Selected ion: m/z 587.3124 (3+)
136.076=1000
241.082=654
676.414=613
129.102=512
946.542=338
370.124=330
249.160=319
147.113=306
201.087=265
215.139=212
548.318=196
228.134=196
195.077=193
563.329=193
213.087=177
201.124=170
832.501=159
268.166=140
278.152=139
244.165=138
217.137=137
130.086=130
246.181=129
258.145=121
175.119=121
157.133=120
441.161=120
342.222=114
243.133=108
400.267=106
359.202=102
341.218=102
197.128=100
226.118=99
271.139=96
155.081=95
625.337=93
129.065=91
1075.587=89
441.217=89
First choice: EEEAILENGVLYRPK (very strong, 99%)
PTMs: none
Elemental formula: C78H126N20O26
Precursor error: +0.1 ppm
Share of listed intensity explained: 64%
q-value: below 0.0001
Order not shown by the fragments: E1-L6, G9-V10
Explained peaks:
136.076=1000 immonium Y
241.082=654 b2-H2O
676.414=613 y5
129.102=512 y1-H2O
946.542=338 y8
370.124=330 b3-H2O
249.160=319 n/a
147.113=306 y1
201.087=265 int EA
215.139=212 int LE-CO
548.318=196 n/a
228.134=196 n/a
195.077=193 n/a
563.329=193 y4
213.087=177 n/a
201.124=170 n/a
832.501=159 y7
268.166=140 n/a
278.152=139 n/a
244.165=138 y2
217.137=137 n/a
130.086=130 y1-NH3
246.181=129 n/a
258.145=121 n/a
175.119=121 n/a
157.133=120 n/a
441.161=120 b4-H2O
342.222=114 n/a
243.133=108 int LE
400.267=106 y3
359.202=102 n/a
341.218=102 n/a
197.128=100 n/a
226.118=99 n/a
271.139=96 int NGV
155.081=95 n/a
625.337=93 n/a
129.065=91 n/a
1075.587=89 y9
441.217=89 n/a

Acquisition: Sample organism: Priestia megaterium NBRC 15308 = ATCC 14581. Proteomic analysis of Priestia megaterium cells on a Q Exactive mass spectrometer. Conditions of this sample: strain: NBRC 15308 (ATCC 14581). The protease used was trypsin. These spectra were measured on Q Exactive.